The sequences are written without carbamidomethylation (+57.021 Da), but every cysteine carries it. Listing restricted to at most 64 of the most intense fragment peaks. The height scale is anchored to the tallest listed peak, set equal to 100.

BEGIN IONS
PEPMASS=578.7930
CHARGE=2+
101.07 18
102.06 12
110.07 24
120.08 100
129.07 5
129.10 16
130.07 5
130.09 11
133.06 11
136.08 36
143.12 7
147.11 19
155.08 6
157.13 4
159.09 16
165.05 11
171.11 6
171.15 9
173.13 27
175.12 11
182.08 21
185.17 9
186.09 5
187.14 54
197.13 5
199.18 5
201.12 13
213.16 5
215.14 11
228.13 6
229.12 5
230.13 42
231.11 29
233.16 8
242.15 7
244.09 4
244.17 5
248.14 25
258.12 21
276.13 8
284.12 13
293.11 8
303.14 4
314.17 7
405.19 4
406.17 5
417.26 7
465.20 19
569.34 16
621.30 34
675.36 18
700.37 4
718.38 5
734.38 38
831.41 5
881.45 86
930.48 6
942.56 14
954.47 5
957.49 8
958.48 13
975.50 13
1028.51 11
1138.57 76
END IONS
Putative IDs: {"QFFLRPGEY": "99%"}
PTMs: none | Share of listed intensity explained: 49% | Bond coverage: 6 of 8 | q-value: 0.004 | From protein: Crygmx protein (crygmx, Q5XTN0) | Residues: 144-152 | Species: Danio rerio | Neutral mass: 1155.571 Da | Order not fixed by the main ion series: P6-E8
Assigned peaks:
- 101.07: a1+
- 102.06: imm E
- 120.08: imm F
- 136.08: imm Y
- 155.08: internal PG
- 182.08: y1+
- 248.14: a2+
- 258.12: b2-H2O+
- 276.13: b2+
- 284.12: internal PGE
- 293.11: y2-H2O+
- 405.19: b3-H2O+
- 406.17: b3-NH3+
- 417.26: internal FLR
- 465.20: y4+
- 621.30: y5+
- 675.36: b5-NH3+
- 734.38: y6+
- 881.45: y7+
- 957.49: b8-H2O+
- 958.48: b8-NH3+
- 975.50: b8+
- 1028.51: y8+

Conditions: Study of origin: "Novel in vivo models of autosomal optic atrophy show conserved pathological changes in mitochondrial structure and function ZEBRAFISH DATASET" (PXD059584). The sample analysed here came from Danio rerio. Experimental condition: material: larval heads. Proteolysis was carried out with trypsin. Instrument used: Q Exactive. Charge deconvolution was applied to those fragments whose charge was readable.